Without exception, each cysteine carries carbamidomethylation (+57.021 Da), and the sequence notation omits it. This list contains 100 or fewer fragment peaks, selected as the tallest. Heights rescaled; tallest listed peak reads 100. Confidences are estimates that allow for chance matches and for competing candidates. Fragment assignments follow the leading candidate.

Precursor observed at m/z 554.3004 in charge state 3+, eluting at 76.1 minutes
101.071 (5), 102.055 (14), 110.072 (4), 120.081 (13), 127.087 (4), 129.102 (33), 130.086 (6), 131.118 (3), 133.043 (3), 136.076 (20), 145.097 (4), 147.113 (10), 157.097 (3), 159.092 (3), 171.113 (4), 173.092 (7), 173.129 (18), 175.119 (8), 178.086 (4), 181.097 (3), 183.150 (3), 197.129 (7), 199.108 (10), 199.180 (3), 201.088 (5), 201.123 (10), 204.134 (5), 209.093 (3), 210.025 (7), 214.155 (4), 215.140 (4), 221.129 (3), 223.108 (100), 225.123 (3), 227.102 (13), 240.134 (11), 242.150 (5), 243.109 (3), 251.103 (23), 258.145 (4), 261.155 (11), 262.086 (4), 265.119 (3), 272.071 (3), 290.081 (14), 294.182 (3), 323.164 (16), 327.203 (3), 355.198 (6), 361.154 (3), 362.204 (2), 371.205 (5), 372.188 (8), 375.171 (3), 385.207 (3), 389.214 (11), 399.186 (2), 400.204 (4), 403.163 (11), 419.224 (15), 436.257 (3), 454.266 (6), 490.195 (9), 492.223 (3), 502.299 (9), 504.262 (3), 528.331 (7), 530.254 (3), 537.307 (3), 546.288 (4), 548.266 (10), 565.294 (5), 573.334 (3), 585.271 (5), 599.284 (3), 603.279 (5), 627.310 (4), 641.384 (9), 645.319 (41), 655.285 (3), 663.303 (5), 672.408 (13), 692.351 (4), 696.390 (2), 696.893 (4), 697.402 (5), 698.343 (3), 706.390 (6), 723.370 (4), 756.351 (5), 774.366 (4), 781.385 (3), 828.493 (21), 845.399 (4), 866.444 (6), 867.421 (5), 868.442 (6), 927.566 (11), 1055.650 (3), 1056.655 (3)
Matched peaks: 147.113 y1 +K; 204.134 y2 +G; 261.155 y3 +G; 389.214 y4 +Q; 502.299 y5 +I; 672.408 y7 +GL; 828.493 y9 +GV; 927.566 y10 +V; 1055.650 y11 +K; 528.331 y11(2+); 641.384 y13(2+) +PE; 251.103 b2 +SY; 129.102 y1-H2O; 130.086 y1-NH3; 371.205 y4-H2O; 372.188 y4-NH3; 696.893 y14-H2O(2+); 223.108 a2; 243.109 int(QGG); 327.203 int(GVGL); 355.198 int(PEK); 454.266 int(PEKV); 101.071 imm(Q); 102.055 imm(E); 136.076 imm(Y); 1056.655 y11+i
Assignment: SYEPEKVGVGLIQGGK
Est. probability: 99%
Not ruled out: n/a
Modifications: none | Molecular formula: C74H121N19O24 | Calculated mass: 1659.8832 Da | Protein match: Eukaryotic translation initiation factor 3 subunit F (DPMN_113388, A0A9D4KHF3)
Apparently also in the isolation window: TVCEILTAEPEGGSAK, charge 3, m/z 554.61; its peaks: 201.123 b2; 361.154 b3; 362.204 y4; 419.224 y5; 490.195 b4; 548.266 y6; 603.279 b5; 645.319 y7; 774.366 y8; 845.399 y9

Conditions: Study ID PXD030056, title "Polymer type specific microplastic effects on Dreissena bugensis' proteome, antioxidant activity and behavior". Source organism: Dreissena rostriformis bugensis. Sample details: material: digestive gland. The enzyme used for digestion was trypsin. Instrument = Q Exactive HF-X.